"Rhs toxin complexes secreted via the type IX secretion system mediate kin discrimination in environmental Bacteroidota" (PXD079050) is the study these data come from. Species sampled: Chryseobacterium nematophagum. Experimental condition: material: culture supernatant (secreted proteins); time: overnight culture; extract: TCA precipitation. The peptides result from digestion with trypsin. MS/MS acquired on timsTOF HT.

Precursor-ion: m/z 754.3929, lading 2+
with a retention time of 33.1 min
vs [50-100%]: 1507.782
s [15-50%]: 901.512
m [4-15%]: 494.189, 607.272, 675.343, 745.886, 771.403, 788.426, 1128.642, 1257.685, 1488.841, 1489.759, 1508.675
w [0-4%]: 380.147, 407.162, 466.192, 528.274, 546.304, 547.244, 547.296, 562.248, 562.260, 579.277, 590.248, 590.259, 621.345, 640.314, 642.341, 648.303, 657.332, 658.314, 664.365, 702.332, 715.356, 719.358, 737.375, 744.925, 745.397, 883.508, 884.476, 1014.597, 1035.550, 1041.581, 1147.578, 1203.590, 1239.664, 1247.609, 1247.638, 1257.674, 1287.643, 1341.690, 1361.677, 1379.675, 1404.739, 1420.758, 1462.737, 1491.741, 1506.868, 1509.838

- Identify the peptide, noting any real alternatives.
  SYENILLERENK (near certain, 99%)

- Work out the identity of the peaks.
  b3 at 380.147, a4 at 466.192, b4 at 494.189, y4 at 546.304, a5 at 579.277, b5-NH3 at 590.248, b5 at 607.272, y5-H2O at 657.332, y5-NH3 at 658.314, y5 at 675.343, parent-H2O^2 at 745.397, parent-NH3^2 at 745.886, y6-NH3 at 771.403, y6 at 788.426, y7-H2O at 883.508, y7-NH3 at 884.476, y7 at 901.512, y8 at 1014.597, y9 at 1128.642, y10-H2O at 1239.664, b10 at 1247.638, y10 at 1257.685, b11 at 1361.677, y11 at 1420.758, parent at 1507.782